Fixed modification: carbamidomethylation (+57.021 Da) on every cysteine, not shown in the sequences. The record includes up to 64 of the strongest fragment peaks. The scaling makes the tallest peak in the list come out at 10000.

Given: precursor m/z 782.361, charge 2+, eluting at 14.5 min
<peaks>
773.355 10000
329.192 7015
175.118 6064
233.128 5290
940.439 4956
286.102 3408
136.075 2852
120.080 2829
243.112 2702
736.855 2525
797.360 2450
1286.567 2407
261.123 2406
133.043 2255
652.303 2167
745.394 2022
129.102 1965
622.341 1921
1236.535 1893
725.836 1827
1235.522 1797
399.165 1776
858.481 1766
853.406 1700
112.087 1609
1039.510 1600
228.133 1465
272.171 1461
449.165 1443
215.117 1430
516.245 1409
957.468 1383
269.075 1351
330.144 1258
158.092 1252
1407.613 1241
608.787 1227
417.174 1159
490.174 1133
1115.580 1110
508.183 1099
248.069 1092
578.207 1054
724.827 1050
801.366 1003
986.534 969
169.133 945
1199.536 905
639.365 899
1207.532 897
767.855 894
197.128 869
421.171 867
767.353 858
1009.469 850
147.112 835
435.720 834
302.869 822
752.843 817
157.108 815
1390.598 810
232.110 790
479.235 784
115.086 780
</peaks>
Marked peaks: y1+ +R at 175.118; y3+ +PG at 329.192; y6+ +GPR at 639.365; y8++ +AC at 435.720; y9+ +S at 957.468; y9++ at 479.235; y11++ +CV at 608.787; y12++ +S at 652.303; y13++ +F at 725.836; b2+ +[+42.0106]-AF at 261.123; b4+ +SC at 508.183; b11+ at 1235.522; y1-H2O+ at 157.108; y1-NH3+ at 158.092; y6-NH3+ at 622.341; y8-NH3+ at 853.406; y9-NH3+ at 940.439; y10-NH3+ at 1039.510; y11-NH3+ at 1199.536; y12-NH3+ at 1286.567; b2-H2O+ at 243.112; b3-H2O+ at 330.144; b4-H2O+ at 490.174; a2+ at 233.128; a11+ at 1207.532; precursor-H2O++ at 773.355; internal SC at 248.069; Imm-R-NH3 at 112.087; Imm-F at 120.080; Imm-C(cam) at 133.043; b11+ 13C at 1236.535
Candidate sequences:
  [+42.0106]-AFSCVSACGPRPGR, probability 0.85
Molecular formula: C64H102N22O20S2
Calculated mass: 1562.7082 Da
Explained intensity: 62%
Bonds covered: 9 of 13
Neutral mass: 1562.707 Da
Stretches of unproven order: A7-C8, G9-R11, P12-G13

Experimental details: In terms of species, the sample is from Mus musculus. Recorded for this sample: genotype: wild type; treatment: anti-MCCA antibody pull-down. For digestion, trypsin was used. Mass spectrometer: Q Exactive. Fragmentation method: HCD.